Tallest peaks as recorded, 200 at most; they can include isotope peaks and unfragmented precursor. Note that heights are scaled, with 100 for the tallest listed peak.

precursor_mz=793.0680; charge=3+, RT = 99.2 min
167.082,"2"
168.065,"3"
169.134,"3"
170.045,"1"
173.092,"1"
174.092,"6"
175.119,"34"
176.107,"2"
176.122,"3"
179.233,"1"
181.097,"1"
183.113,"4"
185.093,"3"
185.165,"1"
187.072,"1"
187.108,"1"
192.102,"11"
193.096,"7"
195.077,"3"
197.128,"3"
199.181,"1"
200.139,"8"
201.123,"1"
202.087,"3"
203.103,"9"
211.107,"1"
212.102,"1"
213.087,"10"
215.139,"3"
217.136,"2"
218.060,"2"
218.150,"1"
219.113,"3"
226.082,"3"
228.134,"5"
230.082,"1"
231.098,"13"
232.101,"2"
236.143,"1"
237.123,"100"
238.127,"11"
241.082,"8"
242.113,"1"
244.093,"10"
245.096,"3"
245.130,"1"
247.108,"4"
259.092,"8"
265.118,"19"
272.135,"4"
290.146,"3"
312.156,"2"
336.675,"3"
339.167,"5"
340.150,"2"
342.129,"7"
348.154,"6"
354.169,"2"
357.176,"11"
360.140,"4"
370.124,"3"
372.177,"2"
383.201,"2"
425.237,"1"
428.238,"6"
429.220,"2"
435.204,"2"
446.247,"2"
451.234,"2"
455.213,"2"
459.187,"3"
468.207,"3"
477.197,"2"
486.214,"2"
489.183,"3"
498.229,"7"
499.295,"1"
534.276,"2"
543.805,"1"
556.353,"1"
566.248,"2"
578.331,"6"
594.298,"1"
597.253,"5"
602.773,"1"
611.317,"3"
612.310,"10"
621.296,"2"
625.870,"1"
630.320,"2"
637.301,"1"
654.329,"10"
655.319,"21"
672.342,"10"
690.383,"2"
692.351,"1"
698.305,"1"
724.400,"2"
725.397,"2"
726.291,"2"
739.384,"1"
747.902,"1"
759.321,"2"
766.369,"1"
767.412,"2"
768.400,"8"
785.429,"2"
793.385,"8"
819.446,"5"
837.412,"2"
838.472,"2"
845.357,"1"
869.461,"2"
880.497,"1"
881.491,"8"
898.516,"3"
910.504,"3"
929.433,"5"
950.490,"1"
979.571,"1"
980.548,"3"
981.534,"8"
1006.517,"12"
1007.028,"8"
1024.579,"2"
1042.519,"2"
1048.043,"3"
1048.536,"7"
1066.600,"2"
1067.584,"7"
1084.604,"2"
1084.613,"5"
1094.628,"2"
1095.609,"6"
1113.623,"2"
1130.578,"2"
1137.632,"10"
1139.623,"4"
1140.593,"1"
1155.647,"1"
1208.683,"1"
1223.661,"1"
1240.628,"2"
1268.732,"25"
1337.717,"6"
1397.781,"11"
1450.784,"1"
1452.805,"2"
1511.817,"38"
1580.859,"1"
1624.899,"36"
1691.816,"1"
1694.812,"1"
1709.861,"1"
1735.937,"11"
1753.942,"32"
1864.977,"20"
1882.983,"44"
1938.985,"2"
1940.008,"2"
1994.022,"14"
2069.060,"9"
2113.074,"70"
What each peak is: 175.12 y1 +R; 290.15 y2 +D; 446.25 y3 +R; 672.34 y5 +PE; 336.68 y5(2+); 785.43 y6 +I; 898.52 y7 +I; 499.30 y8(2+) +V; 1084.61 y9 +S; 1155.65 y10 +A; 578.33 y10(2+); 1268.73 y11 +I; 1397.78 y12 +E; 1511.82 y13 +N; 1624.90 y14 +I; 1753.94 y15 +E; 1882.98 y16 +E; 1006.52 y17(2+) +E; 2113.07 y18 +T; 265.12 b2 +TY; 272.14 y2-H2O; 428.24 y3-H2O; 429.22 y3-NH3; 654.33 y5-H2O; 655.32 y5-NH3; 767.41 y6-H2O; 768.40 y6-NH3; 880.50 y7-H2O; 881.49 y7-NH3; 979.57 y8-H2O; 980.55 y8-NH3; 1066.60 y9-H2O; 1067.58 y9-NH3; 1137.63 y10-H2O; 625.87 y11-H2O(2+); 690.38 y12-H2O(2+); 747.90 y13-NH3(2+); 1735.94 y15-H2O; 1864.98 y16-H2O; 1994.02 y17-H2O; 1048.04 y18-H2O(2+); 1048.54 y18-NH3(2+); 247.11 b2-H2O; 348.15 b3-H2O; 477.20 b4-H2O; 237.12 a2; 187.11 int. SV; 200.14 int. IN-CO; 203.10 int. TE-CO; 213.09 int. TE-H2O; 226.08 int. NE-H2O; 228.13 int. IN; 231.10 int. TE; 241.08 int. EE-H2O; 244.09 int. NE; 259.09 int. EE; 339.17 int. EIN-H2O; 342.13 int. TEE-H2O; 354.17 int. EEI-H2O; 357.18 int. EIN; 360.14 int. TEE; 372.18 int. EEI; 383.20 int. PER; 489.18 int. TEEE; 498.23 int. PERD; 176.12 y1 13C; 232.10 int. TE 13C; 238.13 a2 13C; 245.10 int. NE 13C
Match: TYTEEEINEIASVIIPERDR
Estimated probability: 99%
Other candidates: none close
PTMs: none; Elemental formula: C102H165N27O38; Bonds covered: 17 of 19; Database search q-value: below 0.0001; Precursor neutral mass: 2376.182 Da; Residues the ladder does not order: T1-Y2, P16-E17

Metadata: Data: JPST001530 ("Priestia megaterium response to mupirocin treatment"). Taxonomy: Priestia megaterium NBRC 15308 = ATCC 14581. The sample: strain: NBRC 15308 (ATCC 14581). Peptides were produced with trypsin as the protease. MS used: Q Exactive.